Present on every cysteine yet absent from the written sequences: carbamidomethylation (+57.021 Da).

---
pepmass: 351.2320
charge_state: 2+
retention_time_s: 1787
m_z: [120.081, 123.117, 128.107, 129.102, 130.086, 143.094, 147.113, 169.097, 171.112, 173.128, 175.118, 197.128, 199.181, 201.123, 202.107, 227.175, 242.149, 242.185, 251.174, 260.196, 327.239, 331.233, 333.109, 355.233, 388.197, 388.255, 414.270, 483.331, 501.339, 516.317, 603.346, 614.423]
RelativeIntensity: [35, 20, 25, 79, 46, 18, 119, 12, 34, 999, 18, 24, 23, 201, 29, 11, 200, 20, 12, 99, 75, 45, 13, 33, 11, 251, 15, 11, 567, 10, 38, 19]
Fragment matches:
147.113 → y1 +K
260.196 → y2 +L
331.233 → y3 +A
388.255 → y4 +G
501.339 → y5 +L
251.174 → y5++
614.423 → y6 +L
201.123 → b2 +SL
129.102 → y1-H2O
130.086 → y1-NH3
242.185 → y2-H2O
173.128 → a2
171.112 → internal-LG
199.181 → internal-LL-CO
227.175 → internal-LL
242.149 → internal-LGA
355.233 → internal-LLGA
Best match: SLLGALK (prob. 25%) or SLLGAIK (prob. 25%) or SILGALK (prob. 25%) or SILGAIK (prob. 25%)

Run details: The sample under study is from Arabidopsis thaliana. Sample conditions: strain: Col-0; genotype: wild type; material: thylakoid grana fraction. The proteins had been digested by trypsin. Measured on Q Exactive (HCD).